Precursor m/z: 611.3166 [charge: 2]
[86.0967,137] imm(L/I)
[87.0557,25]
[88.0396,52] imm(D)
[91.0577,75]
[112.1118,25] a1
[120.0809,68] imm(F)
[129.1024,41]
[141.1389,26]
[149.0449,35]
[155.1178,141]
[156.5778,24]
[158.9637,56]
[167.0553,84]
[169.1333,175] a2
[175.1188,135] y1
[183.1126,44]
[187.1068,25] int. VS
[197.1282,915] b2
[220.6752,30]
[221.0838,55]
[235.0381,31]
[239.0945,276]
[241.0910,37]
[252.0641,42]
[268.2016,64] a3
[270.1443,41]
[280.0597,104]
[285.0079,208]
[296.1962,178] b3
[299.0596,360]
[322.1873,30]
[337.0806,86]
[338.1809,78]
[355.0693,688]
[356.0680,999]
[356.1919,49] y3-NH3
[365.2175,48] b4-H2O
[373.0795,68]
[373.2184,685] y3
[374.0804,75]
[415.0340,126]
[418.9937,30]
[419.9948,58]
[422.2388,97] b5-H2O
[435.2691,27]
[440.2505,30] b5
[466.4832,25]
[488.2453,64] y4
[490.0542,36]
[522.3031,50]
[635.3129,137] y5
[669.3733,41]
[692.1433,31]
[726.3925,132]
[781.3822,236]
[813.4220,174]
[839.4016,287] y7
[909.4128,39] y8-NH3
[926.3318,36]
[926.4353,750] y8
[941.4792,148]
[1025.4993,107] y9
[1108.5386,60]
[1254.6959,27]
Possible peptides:
* [Delta:H(2)C(2)]-LGVSGFFDPTR 70%
Precursor neutral mass: 1220.619 Da

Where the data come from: Biological source: Nitrososphaera viennensis EN76. The study characterises the membrane protein complexes of the ammonia-oxidizing archaeon Nitrososphaera viennensis to determine the subunit composition of the ammonia monooxygenase (AMO) complex. Membrane proteins from bioreactor-grown cells were separated by blue native PAGE, and gel bands were analysed by proteomics. The main AMO band was further resolved by SDS-Tricine-PAGE, and an AmoC band was digested with trypsin, chymotrypsin or GluC to distinguish AmoC homologs. Recorded for this sample: strain: EN76; material: membrane fraction; medium: freshwater medium with ammonium chloride and pyruvate; setting: continuous bioreactor culture; extract: n-dodecyl-beta-D-maltoside solubilised membrane proteins, gel bands. The proteins had been digested by trypsin. Recorded on Q Exactive HF. Fragments with a clear isotope pattern were recalculated as singly charged ions.